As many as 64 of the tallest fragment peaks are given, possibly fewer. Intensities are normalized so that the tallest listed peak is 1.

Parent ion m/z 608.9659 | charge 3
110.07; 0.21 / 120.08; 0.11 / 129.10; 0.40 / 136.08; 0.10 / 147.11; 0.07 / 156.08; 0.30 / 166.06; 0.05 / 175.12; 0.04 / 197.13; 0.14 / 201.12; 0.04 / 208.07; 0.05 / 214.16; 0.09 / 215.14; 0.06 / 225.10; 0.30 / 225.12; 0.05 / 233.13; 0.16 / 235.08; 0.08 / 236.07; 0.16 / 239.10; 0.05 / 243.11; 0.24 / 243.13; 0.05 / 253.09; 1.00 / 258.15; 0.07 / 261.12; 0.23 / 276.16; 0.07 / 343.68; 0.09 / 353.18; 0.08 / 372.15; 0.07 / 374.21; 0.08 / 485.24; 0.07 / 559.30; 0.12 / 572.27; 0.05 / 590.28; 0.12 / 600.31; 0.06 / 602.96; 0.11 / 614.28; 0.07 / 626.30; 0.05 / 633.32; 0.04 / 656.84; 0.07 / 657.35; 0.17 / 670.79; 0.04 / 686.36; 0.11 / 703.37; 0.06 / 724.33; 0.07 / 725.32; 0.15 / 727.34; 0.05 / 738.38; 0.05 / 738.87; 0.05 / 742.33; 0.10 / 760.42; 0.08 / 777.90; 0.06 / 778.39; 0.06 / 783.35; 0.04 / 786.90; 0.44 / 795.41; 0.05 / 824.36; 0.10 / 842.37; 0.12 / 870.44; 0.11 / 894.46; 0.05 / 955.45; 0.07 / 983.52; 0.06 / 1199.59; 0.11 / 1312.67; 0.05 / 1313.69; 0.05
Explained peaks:
  156.08 y1 +H
  243.11 y2 +S
  372.15 y3 +E
  485.24 y4 +I
  614.28 y5 +E
  742.33 y6 +Q
  870.44 y7 +K
  983.52 y8 +I
  1199.59 y10 +SE
  600.31 y10^2
  1312.67 y11 +I
  656.84 y11^2
  738.38 y12^2 +Y
  786.90 y13^2 +P
  253.09 b2 +DH
  626.30 b5 +PYI
  842.37 b7 +SE
  955.45 b8 +I
  724.33 y6-H2O
  725.32 y6-NH3
  777.90 y13-H2O^2
  778.39 y13-NH3^2
  235.08 b2-H2O
  824.36 b7-H2O
  225.10 a2
  602.96 precursor-H2O^3
  201.12 int IS
  215.14 int EI-CO
  225.12 int EI-H2O
  233.13 int PY-CO
  243.13 int EI
  261.12 int PY
  374.21 int PYI
  590.28 int PYISE
  703.37 int PYISEI
  110.07 imm. H
  136.08 imm. Y
Call: DHPYISEIKQEIESH (confident)
Mods: none
Intensity explained: 68%
Cleavages seen: 12 of 14
Protein's organism: Homo sapiens

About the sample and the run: Organism(s): Homo sapiens. Fragmentation method: HCD.